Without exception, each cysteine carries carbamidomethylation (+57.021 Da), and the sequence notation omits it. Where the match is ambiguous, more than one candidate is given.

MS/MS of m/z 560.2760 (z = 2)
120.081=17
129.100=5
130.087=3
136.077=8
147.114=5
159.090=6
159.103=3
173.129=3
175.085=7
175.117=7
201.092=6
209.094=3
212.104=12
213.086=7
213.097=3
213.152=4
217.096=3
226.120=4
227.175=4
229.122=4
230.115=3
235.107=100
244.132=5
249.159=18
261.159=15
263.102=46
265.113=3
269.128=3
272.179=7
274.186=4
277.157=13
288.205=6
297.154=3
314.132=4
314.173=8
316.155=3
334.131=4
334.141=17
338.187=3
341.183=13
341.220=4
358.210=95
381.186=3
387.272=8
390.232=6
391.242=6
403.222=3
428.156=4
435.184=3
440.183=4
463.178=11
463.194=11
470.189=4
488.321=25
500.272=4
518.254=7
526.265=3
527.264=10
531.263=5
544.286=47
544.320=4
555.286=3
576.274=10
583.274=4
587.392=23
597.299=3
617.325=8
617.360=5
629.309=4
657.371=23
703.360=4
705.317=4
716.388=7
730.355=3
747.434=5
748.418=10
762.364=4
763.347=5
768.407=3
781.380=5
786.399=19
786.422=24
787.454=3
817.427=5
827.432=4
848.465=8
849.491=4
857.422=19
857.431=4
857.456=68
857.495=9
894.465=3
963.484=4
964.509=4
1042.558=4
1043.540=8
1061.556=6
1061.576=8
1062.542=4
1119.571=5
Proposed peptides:
* DFAELWPNK: 99%
Modified residues: none; Molecular formula: C53H74N12O15; Calculated mass: 1118.5397 Da; Precursor mass error: -2.0 ppm; Intensity explained: 54%; From protein: Alpha-1,4 glucan phosphorylase (MS3_00004566, A0A095AGK7); Position in protein: 464-472; Order taken from the database: D1-F2
Interpreted peaks:
ion	m/z
immonium F	120.08
y1-NH3	130.09
y1	147.11
immonium W	159.09
int. PN	212.10
a2	235.11
y2-NH3	244.13
y2	261.16
b2	263.10
int. AEL	314.17
b3	334.14
y3-NH3	341.18
y3	358.21
b4	463.18
int. ELWP	526.27
y4-NH3	527.26
y4	544.29
b5	576.27
y5	657.37
y6-H2O	768.41
y6	786.42
y7	857.46

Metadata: Derived from Schistosoma haematobium. Sample details: strain: Egyptian strain. The proteins had been digested by trypsin. MS used: TripleTOF 5600.